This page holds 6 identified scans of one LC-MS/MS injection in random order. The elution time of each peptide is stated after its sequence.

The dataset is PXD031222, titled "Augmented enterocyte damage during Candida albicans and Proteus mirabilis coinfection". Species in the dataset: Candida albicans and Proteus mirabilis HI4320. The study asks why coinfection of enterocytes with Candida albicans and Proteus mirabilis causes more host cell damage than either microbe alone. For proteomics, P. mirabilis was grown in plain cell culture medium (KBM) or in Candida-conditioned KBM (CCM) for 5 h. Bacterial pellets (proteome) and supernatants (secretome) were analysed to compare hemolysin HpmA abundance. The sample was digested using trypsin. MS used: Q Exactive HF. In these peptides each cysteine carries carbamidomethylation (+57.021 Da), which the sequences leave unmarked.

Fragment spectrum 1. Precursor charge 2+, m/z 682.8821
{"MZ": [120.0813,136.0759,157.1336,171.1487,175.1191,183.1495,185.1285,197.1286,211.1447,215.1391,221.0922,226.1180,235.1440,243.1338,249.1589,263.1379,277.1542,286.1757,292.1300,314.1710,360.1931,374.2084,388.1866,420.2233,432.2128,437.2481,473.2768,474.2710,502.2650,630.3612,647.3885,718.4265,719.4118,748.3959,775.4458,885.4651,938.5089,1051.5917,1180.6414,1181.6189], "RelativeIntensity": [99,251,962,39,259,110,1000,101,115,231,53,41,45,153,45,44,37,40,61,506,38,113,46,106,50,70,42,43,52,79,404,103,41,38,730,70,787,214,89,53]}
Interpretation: ALEIYGAPIYVR
Reliability: 99%
Lower-ranked matches: n/a
Peak labels: 185.1285: b2, 157.1336: a2, 938.5089: y8, 775.4458: y7, 314.1710: b3, 647.3885: y5, 175.1191: y1, 136.0759: immonium Y, 215.1391: int. LE-CO, 1051.5917: y9, 243.1338: int. LE, 211.1447: int. PI, 374.2084: int. PIY, 183.1495: int. PI-CO, 420.2233: y3-NH3, 718.4265: y6, 1180.6414: y10, 630.3612: y5-NH3, 437.2481: y3, 292.1300: int. YGA, 221.0922: int. YG, 249.1589: int. IY-CO, 235.1440: int. YV-CO, 263.1379: int. YV, 473.2768: int. PIYV, 226.1180: int. GAP, 286.1757: a3, 277.1542: int. IY
tR = 120.4 min

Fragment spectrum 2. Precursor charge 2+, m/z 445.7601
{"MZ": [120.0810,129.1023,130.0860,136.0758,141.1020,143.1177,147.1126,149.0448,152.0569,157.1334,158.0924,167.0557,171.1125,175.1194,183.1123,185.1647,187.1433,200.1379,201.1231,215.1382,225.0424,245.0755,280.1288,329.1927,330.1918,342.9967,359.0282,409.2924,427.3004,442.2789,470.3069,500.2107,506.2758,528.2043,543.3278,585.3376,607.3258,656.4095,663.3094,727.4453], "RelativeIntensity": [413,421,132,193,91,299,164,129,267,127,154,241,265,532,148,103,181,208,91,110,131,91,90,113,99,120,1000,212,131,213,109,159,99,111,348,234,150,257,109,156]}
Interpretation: VALTLAM[Oxidation]R
Reliability: 98%
Lower-ranked matches: n/a
Peak labels: 175.1194: y1, 543.3278: y5-CH4SO, 143.1177: a2, 171.1125: b2, 656.4095: y6-CH4SO, 442.2789: y4-CH4SO, 727.4453: y7-CH4SO, 158.0924: y1-NH3, 607.3258: y5, 329.1927: y3-CH4SO, 506.2758: y4
tR = 43.6 min

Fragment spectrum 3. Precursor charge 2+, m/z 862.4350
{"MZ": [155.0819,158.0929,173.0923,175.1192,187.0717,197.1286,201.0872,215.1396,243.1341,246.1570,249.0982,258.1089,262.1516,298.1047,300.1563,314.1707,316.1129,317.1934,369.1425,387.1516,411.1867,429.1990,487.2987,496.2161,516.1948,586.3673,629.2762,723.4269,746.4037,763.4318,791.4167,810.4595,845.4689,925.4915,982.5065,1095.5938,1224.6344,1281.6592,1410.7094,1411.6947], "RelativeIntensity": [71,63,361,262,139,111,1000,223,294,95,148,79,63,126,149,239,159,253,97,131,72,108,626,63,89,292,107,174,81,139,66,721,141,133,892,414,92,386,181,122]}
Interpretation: AEIEGEIGDSHVGLAAR
Reliability: 99%
Lower-ranked matches: n/a
Peak labels: 201.0872: b2, 982.5065: y10, 810.4595: y8, 487.2987: y5, 1095.5938: y11, 1281.6592: y13, 173.0923: a2, 243.1341: int. EI, 586.3673: y6, 175.1192: y1, 317.1934: y3, 314.1707: b3, 215.1396: int. EI-CO, 1410.7094: y14, 723.4269: y7, 316.1129: int. EGE, 300.1563: int. IEG, 187.0717: int. EG, 925.4915: y9, 298.1047: int. EGE-H2O, 429.1990: int. EIEG, 629.2762: b6, 246.1570: y2, 1224.6344: y12, 158.0929: y1-NH3
tR = 55.3 min

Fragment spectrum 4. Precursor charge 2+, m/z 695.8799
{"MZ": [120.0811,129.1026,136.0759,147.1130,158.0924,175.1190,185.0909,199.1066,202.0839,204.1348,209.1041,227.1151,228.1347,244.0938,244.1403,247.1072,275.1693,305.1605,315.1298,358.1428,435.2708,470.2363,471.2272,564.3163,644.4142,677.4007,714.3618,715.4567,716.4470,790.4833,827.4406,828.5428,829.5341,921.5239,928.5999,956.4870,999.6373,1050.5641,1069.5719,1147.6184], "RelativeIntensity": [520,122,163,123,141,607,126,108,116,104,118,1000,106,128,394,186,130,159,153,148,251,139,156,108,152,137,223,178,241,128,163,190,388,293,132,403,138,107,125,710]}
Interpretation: SRPEMLIELFR
Reliability: 99%
Lower-ranked matches: n/a
Peak labels: 227.1151: b2-NH3, 1147.6184: y9, 175.1190: y1, 120.0811: immonium F, 956.4870: b8, 244.1403: b2, 921.5239: y7, 435.2708: y3, 714.3618: b6, 827.4406: b7, 305.1605: y2-NH3, 471.2272: int. PEML, 358.1428: int. PEM, 158.0924: y1-NH3, 470.2363: b4, 677.4007: y5, 790.4833: y6, 1069.5719: b9, 564.3163: y4, 1050.5641: y8
tR = 127.1 min

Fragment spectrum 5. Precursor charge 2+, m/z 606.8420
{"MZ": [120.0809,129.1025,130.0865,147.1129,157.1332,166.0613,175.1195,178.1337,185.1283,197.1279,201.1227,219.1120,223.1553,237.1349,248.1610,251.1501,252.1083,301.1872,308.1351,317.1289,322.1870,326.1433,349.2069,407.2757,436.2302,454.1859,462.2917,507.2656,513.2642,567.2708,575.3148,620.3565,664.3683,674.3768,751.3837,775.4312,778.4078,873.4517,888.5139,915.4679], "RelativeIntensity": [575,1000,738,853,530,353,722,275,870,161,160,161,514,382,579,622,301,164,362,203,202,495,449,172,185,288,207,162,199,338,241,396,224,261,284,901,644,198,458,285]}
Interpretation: IALHNAMLTTK
Reliability: 99%
Lower-ranked matches: n/a
Peak labels: 129.1025: y1-H2O, 185.1283: b2, 147.1129: y1, 130.0865: y1-NH3, 778.4078: y7, 248.1610: y2, 157.1332: a2, 349.2069: y3, 620.3565: b6, 454.1859: int. HNAM, 915.4679: y8, 751.3837: b7, 575.3148: y5-H2O, 664.3683: y6, 462.2917: y4, 317.1289: int. NAM, 322.1870: int. ALH, 436.2302: int. ALHN
tR = 38.4 min

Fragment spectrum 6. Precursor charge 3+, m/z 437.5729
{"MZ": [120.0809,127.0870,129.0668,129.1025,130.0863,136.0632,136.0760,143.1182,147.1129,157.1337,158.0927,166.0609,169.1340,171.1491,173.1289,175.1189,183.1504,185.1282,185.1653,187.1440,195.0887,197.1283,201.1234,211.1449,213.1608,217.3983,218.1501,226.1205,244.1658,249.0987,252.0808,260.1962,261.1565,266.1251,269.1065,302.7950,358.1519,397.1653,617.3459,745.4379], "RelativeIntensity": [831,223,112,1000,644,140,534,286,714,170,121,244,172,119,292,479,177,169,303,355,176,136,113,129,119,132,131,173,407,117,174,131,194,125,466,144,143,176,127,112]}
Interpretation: MHQIALHGYLK
Reliability: 99%
Lower-ranked matches: n/a
Peak labels: 129.1025: y1-H2O, 147.1129: y1, 130.0863: y1-NH3, 136.0760: immonium Y, 269.1065: b2, 397.1653: b3, 358.1519: int. HGY, 260.1962: y2, 617.3459: y5
tR = 43.1 min